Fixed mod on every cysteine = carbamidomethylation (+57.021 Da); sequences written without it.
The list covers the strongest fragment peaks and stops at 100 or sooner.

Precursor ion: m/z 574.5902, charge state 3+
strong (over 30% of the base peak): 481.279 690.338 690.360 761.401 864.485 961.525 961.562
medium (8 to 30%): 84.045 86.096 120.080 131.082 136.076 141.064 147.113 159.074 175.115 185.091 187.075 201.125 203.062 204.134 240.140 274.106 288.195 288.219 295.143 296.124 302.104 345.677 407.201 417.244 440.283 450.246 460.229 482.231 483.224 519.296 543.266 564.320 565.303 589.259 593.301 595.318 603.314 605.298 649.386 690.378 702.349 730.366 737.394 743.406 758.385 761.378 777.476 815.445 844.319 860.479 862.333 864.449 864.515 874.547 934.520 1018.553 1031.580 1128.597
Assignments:
- 175.12: y1 +R
- 417.24: y3 +EL
- 603.31: y4 +W
- 690.36: y5 +S
- 345.68: y5++
- 761.40: y6 +A
- 860.48: y7 +V
- 961.53: y8 +T
- 274.11: b3 +SDA
- 84.05: imm E-H2O
- 86.10: imm L/I
Sequences that fit:
#1 SDAEDGEGTVASWELR (secure)
Modified residues: none | Formula: C71H108N20O30 | Monoisotopic mass: 1720.7540 Da | Matched intensity: 24% | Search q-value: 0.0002 | From protein: SWI/SNF-related matrix-associated actin-dependent regulator of chromatin subfamily D member 1 (SMARCD1, Q96GM5) | Organism: Homo sapiens | Precursor neutral mass: 1720.749 Da | Order taken from the database: S1-A3, E4-G8, E14-L15

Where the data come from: Source organism: Homo sapiens. Shotgun proteome profiling of a human induced pluripotent stem cell line using a long monolithic silica C18 column without prefractionation. Replicate injections were measured to build a protein database; no experimental comparison is designed. Experimental condition: material: induced pluripotent stem cells; strain: 32R1-P32. Protease for the digest: trypsin. MS instrument: TripleTOF 5600.